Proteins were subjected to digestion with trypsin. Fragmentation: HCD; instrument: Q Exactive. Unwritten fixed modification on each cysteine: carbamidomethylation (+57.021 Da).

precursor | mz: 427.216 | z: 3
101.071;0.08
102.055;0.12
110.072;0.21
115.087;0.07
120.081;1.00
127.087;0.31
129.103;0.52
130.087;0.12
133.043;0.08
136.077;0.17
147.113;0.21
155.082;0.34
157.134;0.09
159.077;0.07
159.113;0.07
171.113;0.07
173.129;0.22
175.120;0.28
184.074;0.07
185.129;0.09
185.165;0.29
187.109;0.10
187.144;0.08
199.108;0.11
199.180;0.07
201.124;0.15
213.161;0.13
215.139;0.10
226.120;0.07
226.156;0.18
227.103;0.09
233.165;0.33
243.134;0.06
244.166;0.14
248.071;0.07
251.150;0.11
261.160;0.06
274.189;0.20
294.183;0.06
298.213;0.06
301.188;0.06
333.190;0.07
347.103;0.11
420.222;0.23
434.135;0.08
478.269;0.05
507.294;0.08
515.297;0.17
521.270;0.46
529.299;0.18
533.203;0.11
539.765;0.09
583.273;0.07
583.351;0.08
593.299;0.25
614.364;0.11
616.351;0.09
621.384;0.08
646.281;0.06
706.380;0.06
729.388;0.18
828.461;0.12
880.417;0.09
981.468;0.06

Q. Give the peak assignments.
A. 521.270 (y(5)), 175.120 (y(1)), 420.222 (y(4)), 533.203 (b(5)), 187.109 (b(2)), 133.043 (imm. C(cam)), 333.190 (y(3)), 159.113 (a(2))

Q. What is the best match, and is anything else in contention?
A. VSCADILTSASR [near certain, 99%]

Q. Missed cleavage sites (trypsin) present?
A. None.

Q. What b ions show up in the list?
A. b2 and b5.